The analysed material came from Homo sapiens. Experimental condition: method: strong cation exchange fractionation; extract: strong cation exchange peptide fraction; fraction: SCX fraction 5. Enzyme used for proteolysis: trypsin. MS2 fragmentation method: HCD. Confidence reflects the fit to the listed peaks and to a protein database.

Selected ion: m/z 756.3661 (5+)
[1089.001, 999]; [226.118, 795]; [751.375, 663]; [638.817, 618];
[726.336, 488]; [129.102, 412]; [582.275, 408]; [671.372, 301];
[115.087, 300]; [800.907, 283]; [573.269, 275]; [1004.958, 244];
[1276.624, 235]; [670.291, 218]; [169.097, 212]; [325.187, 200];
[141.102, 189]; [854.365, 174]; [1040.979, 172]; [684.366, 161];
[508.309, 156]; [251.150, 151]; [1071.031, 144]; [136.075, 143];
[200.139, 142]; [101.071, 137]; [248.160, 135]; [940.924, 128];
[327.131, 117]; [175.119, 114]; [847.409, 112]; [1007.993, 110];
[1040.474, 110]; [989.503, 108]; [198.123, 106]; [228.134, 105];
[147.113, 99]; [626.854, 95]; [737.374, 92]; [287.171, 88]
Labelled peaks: 147.11 y(1); 248.16 y(2); 940.92 y(16)^2+; 1004.96 y(18)^2+; 1040.47 y(19)^2+; 1089.00 y(20)^2+; 726.34 y(20)^3+; 847.41 b(8); 582.28 b(11)^2+; 1276.62 b(12); 638.82 b(12)^2+; 751.38 b(14)^2+; 800.91 b(15)^2+; 129.10 y(1)-H2O; 573.27 b(11)-H2O^2+; 141.10 int(PA-CO); 169.10 int(PA); 198.12 int(PQ-CO); 200.14 int(QV-CO); 226.12 int(PQ); 228.13 int(QV); 325.19 int(PQV); 101.07 immonium Q; 136.08 immonium Y; 1040.98 y(19)^2+ 13C
Suggested sequence: SDVTHHAVTSQLPQVPAGAGSRPIGEQEEEEYETK with an M+1 precursor (0.90)
PTMs: none | Formula: C160H250N46O60 | Calculated mass: 3775.7925 Da | Matched intensity: 76% | From protein: E3 ubiquitin-protein ligase HECTD1 (HECTD1, Q9ULT8) | Protein positions: 1720-1754 | Observed mass: 3776.794 Da (M+1 peak)